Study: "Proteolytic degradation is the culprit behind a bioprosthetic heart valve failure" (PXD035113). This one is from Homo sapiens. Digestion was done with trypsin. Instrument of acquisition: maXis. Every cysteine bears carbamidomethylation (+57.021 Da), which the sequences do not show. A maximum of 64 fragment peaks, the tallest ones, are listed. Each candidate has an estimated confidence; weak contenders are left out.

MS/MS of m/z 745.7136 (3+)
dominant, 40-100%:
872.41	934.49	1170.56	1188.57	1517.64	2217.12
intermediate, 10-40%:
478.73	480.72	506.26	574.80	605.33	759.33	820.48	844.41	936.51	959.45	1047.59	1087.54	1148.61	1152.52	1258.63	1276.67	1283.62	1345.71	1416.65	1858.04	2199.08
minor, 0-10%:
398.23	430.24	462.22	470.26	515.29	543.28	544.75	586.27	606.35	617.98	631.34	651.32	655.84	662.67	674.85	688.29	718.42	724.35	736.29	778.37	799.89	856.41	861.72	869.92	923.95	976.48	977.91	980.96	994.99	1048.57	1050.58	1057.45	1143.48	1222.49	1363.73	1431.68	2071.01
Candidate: SRDAEEAISQTIDTIVDMIK (99%)
Modified residues: none; Molecular formula: C93H159N25O36S; Theoretical neutral mass: 2234.1100 Da; Mass error: +4.0 ppm; Share of listed intensity explained: 54%; Bonds covered: 11 of 19; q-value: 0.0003; Protein match: Collagen alpha-1(VI) chain (COL6A1, P12109); Position in protein: 221-240; Taxon: Homo sapiens; Neutral mass: 2234.119 Da; Order not fixed by the main ion series: S1-E6, D17-K20
Peaks accounted for: y4 at 506.26, y9-18^2 at 515.29, b11-17^2 at 586.27, y5 at 605.33, b12^2 at 651.32, b6 at 688.29, y6 at 718.42, b7 at 759.33, a8 at 844.41, b16-18^2 at 856.41, b8 at 872.41, y8 at 934.49, b9 at 959.45, y9 at 1047.59, y10 at 1148.61, b11-18 at 1170.56, b11 at 1188.57, y11 at 1276.67, b12-18 at 1283.62, y12-18 at 1345.71, y12 at 1363.73, b13 at 1416.65, b19-18 at 2071.01